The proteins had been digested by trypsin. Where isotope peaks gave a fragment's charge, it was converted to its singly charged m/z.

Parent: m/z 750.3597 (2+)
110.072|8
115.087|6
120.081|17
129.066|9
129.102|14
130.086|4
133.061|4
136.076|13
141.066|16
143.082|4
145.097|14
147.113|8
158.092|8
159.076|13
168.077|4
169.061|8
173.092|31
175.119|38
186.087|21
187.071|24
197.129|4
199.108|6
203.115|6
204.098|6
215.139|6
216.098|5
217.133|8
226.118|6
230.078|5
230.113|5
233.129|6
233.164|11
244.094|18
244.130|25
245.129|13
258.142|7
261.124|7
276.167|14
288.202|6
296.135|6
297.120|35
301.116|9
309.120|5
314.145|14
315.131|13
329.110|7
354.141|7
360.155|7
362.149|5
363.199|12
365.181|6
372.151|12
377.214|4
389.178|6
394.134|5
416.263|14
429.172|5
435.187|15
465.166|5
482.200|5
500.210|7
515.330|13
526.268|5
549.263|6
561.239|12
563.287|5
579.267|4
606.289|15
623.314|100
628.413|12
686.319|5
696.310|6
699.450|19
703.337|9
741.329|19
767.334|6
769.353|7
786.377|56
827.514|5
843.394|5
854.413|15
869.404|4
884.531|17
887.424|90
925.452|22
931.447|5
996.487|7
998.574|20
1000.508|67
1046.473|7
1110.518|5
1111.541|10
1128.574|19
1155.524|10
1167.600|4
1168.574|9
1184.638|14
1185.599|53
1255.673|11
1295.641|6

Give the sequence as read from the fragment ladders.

Precursor m/z = 750.3597, charge = 2+, neutral mass = 1498.705 Da.

y series, C-terminal end first, starting from the mass of water plus a proton (19.018):
y1 175.119: +156.101 = R
y2 276.167: +101.048 = T
y3 363.199: +87.032 = S
y5 623.314: +260.115 = a gap (could be L/I + M(+15.99), or P + Y, in either order)
y6 786.377: +163.063 = Y
y7 887.424: +101.047 = T
y8 1000.508: +113.084 = L/I
y9 1128.574: +128.066 = Q
y10 1185.599: +57.025 = G
From the final y ion to the full peptide (MH+): 314.11 = a gap that this step does not resolve

The b series goes from the N-terminus, and its starting value is a proton (1.007):
b 187.071: +186.064 = a gap (could be W, or A + D, or E + G, in either order)
b 315.131: +128.060 = Q
b 372.151: +57.020 = G
b 500.210: +128.059 = Q

So far the sequence reads (186.064 Da)QGQLTY(260.115 Da)STR, with masses in place of the unread parts. Each L may be isoleucine.

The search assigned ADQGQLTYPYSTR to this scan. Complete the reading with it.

186.064 Da is AD, whose residues add up to 186.064.
260.115 Da is PY, whose residues add up to 260.116.
The whole peptide comes to 1498.705 Da, against 1498.705 measured.

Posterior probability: 0.99
Identified fragments: 175.119 (y1), 276.167 (y2), 363.199 (y3), 623.314 (y5), 786.377 (y6), 887.424 (y7), 1000.508 (y8), 1128.574 (y9), 1185.599 (y10), 187.071 (b2), 315.131 (b3), 372.151 (b4), 500.210 (b5), 158.092 (y1-NH3), 606.289 (y5-NH3), 769.353 (y6-NH3), 1111.541 (y9-NH3), 1168.574 (y10-NH3), 1295.641 (y11-H2O), 169.061 (b2-H2O), 297.120 (b3-H2O), 354.141 (b4-H2O), 482.200 (b5-H2O), 159.076 (a2), 186.087 (QG internal), 197.129 (LT-H2O internal), 215.139 (LT internal), 216.098 (DQ-CO internal), 233.129 (YP-CO internal), 244.094 (DQ internal), 261.124 (YP internal), 301.116 (DQG internal), 314.145 (QGQ internal), 429.172 (DQGQ internal), 136.076 (Imm-Y)